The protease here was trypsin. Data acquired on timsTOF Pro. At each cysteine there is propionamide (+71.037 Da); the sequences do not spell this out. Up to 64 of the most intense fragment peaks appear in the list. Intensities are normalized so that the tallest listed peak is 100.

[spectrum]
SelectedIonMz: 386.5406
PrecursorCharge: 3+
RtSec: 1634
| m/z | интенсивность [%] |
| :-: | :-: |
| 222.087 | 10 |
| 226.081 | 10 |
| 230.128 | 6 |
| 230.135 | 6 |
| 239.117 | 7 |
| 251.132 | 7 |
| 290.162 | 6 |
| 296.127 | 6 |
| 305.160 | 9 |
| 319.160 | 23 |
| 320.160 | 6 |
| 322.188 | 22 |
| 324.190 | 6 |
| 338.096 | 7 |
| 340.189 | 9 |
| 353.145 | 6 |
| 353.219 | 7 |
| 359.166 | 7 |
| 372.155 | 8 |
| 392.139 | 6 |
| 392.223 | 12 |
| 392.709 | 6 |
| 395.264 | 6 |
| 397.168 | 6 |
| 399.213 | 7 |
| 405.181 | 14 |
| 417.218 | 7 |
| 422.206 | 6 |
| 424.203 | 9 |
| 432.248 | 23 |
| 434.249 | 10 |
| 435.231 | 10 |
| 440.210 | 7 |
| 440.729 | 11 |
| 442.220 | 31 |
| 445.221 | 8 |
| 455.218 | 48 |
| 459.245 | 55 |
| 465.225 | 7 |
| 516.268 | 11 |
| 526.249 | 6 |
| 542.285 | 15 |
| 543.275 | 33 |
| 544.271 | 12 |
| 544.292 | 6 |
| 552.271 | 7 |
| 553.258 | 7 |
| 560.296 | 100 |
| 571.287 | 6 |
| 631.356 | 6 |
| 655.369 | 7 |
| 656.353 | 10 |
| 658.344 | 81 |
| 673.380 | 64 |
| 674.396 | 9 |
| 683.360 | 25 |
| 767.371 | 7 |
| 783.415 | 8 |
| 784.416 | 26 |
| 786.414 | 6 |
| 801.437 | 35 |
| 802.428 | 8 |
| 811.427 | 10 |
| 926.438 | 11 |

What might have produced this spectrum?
{"LENQITHFR": "near certain, 99%"}

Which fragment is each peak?
230.128: y3++ | 239.117: internal TH | 305.160: y2-NH3 | 322.188: y2 | 372.155: internal ENQ | 392.223: y6-H2O++ | 392.709: y6-NH3++ | 442.220: y3-NH3 | 459.245: y3 | 542.285: y4-H2O | 543.275: y4-NH3 | 560.296: y4 | 655.369: y5-H2O | 656.353: y5-NH3 | 673.380: y5 | 784.416: y6-NH3 | 801.437: y6

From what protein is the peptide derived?
Calcium-dependent secretion activator 1 (CADPS, Q9ULU8), residues 790 to 798.

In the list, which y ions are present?
y2, y3, y4, y5 and y6.

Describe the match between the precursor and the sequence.
The error is +0.9 ppm relative to the theoretical m/z of 386.5402.